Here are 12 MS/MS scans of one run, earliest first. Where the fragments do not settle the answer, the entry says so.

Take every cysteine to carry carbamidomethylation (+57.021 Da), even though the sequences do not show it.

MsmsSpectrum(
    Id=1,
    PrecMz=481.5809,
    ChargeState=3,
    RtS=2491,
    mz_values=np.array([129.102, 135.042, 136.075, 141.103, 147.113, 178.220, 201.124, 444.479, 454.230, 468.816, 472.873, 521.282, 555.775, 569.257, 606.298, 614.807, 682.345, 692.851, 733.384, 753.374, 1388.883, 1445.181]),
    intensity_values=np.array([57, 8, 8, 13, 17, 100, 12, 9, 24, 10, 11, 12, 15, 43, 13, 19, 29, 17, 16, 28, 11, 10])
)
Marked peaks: 129.10 [y1-H2O] | 136.08 [Imm-Y] | 147.11 [y1] | 454.23 [y4] | 555.78 [y9^2] | 569.26 [y5] | 682.35 [y6] | 753.37 [y7]
Rank 1: FKGDK[+114.0429]ALDGYSK - fair, 75% or FK[+114.0429]GDKALDGYSK - speculative, 25%

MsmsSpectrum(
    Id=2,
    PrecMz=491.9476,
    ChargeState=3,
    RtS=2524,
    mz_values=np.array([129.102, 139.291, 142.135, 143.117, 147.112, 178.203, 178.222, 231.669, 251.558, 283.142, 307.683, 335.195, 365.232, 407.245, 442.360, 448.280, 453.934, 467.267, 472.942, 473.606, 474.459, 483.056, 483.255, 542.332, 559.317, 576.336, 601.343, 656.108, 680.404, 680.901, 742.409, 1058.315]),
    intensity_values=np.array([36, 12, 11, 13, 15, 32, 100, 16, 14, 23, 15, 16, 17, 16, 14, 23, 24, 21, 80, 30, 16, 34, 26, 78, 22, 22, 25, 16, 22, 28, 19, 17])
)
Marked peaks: 129.10 [y1-H2O] | 147.11 [y1] | 283.14 [b2-NH3] | 335.20 [y3] | 448.28 [y4] | 559.32 [y5-NH3] | 576.34 [y5]
Rank 1: K[+114.0429]GIKEEVQLTSK - tentative, 50% or KGIK[+114.0429]EEVQLTSK - tentative, 40%

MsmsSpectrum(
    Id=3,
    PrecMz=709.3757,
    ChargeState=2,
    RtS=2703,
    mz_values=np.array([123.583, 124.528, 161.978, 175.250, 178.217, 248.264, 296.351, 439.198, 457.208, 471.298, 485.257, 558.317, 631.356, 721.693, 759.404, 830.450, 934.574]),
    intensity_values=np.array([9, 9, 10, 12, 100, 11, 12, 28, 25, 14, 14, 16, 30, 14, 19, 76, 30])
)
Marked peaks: 457.21 [b4-H2O] | 631.36 [y5] | 759.40 [y6] | 830.45 [y7]
Rank 1: EPFTIAQGK[+114.0429]GQK - fair, 75% or EPFTIAQGKGQK[+114.0429] - speculative, 10%

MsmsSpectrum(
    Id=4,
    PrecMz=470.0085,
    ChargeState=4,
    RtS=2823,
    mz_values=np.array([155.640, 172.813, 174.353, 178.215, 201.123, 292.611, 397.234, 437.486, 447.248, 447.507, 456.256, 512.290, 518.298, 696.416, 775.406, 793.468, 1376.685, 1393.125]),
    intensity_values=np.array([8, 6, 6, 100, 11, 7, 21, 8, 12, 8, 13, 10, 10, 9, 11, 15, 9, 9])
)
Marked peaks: 397.23 [y7^2] | 696.42 [y6] | 793.47 [y7]
Rank 1: K[+114.0429]AEVEGKDLPEHAVLK - speculative, 35% or KAEVEGK[+114.0429]DLPEHAVLK - speculative, 20%

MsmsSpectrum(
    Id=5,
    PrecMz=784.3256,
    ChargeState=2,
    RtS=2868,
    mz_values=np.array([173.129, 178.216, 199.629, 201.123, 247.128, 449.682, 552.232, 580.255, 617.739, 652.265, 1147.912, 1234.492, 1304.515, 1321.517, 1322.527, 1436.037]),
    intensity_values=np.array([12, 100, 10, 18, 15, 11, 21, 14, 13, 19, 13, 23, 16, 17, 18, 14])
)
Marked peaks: 247.13 [y2] | 552.23 [b8^2] | 617.74 [b9^2] | 652.27 [b10-H2O^2] | 1234.49 [b9] | 1304.52 [b10-NH3] | 1321.52 [b10] | 1322.53 [b10 iso1]
Rank 1: DKK[+114.0429]DEEEDMSLD - tentative, 50% or DK[+114.0429]KDEEEDMSLD - tentative, 40%

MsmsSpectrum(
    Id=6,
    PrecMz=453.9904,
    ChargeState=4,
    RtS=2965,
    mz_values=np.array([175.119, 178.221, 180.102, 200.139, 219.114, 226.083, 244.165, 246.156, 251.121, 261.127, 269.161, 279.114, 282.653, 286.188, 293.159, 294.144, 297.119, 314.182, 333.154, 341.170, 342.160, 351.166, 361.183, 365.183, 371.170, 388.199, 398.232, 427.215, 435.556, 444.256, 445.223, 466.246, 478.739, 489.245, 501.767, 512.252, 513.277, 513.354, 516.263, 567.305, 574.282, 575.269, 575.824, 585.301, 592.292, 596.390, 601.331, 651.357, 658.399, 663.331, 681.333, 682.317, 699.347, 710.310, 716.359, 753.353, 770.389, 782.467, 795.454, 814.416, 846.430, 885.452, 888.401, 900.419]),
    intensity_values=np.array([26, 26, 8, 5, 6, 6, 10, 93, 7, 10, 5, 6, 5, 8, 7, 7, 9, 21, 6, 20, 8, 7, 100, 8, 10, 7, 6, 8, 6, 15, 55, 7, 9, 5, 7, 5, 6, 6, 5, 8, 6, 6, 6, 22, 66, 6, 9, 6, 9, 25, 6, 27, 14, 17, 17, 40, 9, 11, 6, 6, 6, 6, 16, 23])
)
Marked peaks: 175.12 [y1] | 261.13 [b2] | 398.23 [y5^2] | 489.25 [b4] | 567.31 [y8-NH3^2] | 575.82 [y8^2] | 658.40 [y4] | 795.45 [y5]
Rank 1: IM[+15.9949]LDSSNLQHQK[+114.0429]IR - good, 90%
Molecular formula: C75H129N25O25S
Order not shown by the fragments: I1-M2, L3-D4, N7-Q9, Q11-I13

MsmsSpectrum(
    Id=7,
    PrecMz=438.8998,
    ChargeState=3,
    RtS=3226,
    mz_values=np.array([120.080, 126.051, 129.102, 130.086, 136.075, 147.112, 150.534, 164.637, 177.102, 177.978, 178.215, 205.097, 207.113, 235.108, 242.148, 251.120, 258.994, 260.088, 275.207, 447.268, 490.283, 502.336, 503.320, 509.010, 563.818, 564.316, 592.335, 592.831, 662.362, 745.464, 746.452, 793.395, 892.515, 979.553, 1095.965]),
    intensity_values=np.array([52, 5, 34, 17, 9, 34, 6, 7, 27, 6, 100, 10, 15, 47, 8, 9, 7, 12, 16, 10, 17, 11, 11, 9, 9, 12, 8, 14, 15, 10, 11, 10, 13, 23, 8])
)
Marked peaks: 120.08 [Imm-F] | 129.10 [y1-H2O] | 130.09 [y1-NH3] | 147.11 [y1] | 275.21 [y2] | 490.28 [y7^2] | 503.32 [y4] | 563.82 [y8^2] | 564.32 [y8^2 iso1] | 592.34 [y9^2] | 745.46 [y5] | 892.52 [y6] | 979.55 [y7]
Rank 1: MGFSFK[+114.0429]DIKK - good, 95%
Molecular formula: C60H95N15O16S
Order not shown by the fragments: D7-I8

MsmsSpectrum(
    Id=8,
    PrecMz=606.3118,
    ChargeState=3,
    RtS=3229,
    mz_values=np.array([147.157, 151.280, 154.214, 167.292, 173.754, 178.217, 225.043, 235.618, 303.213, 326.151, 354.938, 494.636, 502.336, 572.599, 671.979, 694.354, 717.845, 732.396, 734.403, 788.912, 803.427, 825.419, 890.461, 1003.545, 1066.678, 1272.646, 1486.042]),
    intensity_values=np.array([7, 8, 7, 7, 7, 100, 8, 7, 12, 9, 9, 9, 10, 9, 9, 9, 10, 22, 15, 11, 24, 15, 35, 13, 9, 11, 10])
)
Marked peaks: 502.34 [y3] | 732.40 [y5] | 803.43 [y6] | 890.46 [y7] | 1003.55 [y8]
Rank 1: EKNQWQLSADDLK[+114.0429]K - fair, 75% or EKNQWQLSADDLKK[+114.0429] - speculative, 10%

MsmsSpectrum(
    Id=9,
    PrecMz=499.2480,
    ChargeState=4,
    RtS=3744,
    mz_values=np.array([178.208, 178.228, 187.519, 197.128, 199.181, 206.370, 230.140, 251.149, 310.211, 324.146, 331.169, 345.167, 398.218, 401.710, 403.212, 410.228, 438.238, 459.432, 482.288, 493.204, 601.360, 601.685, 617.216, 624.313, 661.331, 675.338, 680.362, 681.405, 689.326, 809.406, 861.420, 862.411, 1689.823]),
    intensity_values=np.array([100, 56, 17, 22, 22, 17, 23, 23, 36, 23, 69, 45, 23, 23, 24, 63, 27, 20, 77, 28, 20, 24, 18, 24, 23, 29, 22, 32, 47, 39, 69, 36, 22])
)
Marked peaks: 398.22 [b3] | 438.24 [y4] | 624.31 [b5] | 680.36 [y5] | 809.41 [y6]
Rank 1: FLHPEVTETMEK[+114.0429]GFSK - good, 90%
Molecular formula: C89H136N22O28S
Order not shown by the fragments: F1-H3, P4-E5, V6-M10, G13-K16

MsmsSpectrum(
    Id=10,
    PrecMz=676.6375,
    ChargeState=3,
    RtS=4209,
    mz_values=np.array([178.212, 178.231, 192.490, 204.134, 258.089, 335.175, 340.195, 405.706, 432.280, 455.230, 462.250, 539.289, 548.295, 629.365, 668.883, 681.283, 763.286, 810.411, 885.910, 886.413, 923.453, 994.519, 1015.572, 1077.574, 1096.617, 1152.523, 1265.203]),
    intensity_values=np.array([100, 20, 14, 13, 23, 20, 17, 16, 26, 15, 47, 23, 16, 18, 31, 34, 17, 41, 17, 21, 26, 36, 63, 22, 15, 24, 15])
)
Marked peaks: 204.13 [y2] | 258.09 [b2] | 335.18 [y3] | 681.28 [y5] | 763.29 [b6] | 885.91 [y13^2] | 886.41 [y13^2 iso1] | 1152.52 [y8]
Rank 1: CPPCTFLTQK[+114.0429]WCMGK - good, 90%
Molecular formula: C87H134N24O24S4
Order not shown by the fragments: C1-P2, P3-F6, T8-K10, W11-C12, G14-K15

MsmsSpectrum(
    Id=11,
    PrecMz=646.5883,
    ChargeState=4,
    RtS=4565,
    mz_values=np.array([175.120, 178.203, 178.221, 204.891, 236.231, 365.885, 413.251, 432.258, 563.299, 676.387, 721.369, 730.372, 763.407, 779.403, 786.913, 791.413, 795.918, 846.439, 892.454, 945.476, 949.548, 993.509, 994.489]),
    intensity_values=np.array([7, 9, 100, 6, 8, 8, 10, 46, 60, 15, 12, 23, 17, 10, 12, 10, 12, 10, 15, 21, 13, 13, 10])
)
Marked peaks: 175.12 [y1] | 432.26 [y4] | 563.30 [y5] | 676.39 [y6] | 730.37 [b13-H2O^2] | 763.41 [y7] | 786.91 [b14-H2O^2] | 795.92 [b14^2] | 846.44 [b15^2] | 892.45 [y8] | 945.48 [b17-H2O^2] | 993.51 [y9]
Rank 1: KTTK[+114.0429]ESLAQTSSTITESLMGISR - tentative, 50% or K[+114.0429]TTKESLAQTSSTITESLMGISR - tentative, 40%

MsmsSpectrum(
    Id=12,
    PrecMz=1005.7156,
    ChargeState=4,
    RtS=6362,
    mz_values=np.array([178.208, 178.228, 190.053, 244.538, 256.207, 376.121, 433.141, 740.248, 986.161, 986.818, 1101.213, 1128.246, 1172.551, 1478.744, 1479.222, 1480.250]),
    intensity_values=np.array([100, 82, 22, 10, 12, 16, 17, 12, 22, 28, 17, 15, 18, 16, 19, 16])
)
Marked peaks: 190.05 [b1] | 376.12 [b3] | 986.16 [y24^3] | 1478.74 [y24^2]
Rank 1: [+42.0106]-M[+15.9949]EGMDVDLDPELMQKFSCLGTTDK[+114.0429]DVLISEFQR - speculative, 30% or [+42.0106]-M[+15.9949]EGMDVDLDPELMQK[+114.0429]FSCLGTTDKDVLISEFQR - speculative, 25%

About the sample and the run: Sample organism: Homo sapiens. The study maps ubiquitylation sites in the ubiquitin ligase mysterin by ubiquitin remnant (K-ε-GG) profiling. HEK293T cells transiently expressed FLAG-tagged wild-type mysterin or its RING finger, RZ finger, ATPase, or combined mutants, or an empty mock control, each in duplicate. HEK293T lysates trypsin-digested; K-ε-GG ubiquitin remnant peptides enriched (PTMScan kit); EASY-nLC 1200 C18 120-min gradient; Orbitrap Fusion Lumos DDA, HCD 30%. Sample details: strain: HEK293T; material: cells; extract: K-ε-GG ubiquitin remnant peptide enrichment. Cleaved with trypsin. Acquired on Orbitrap Fusion Lumos with HCD.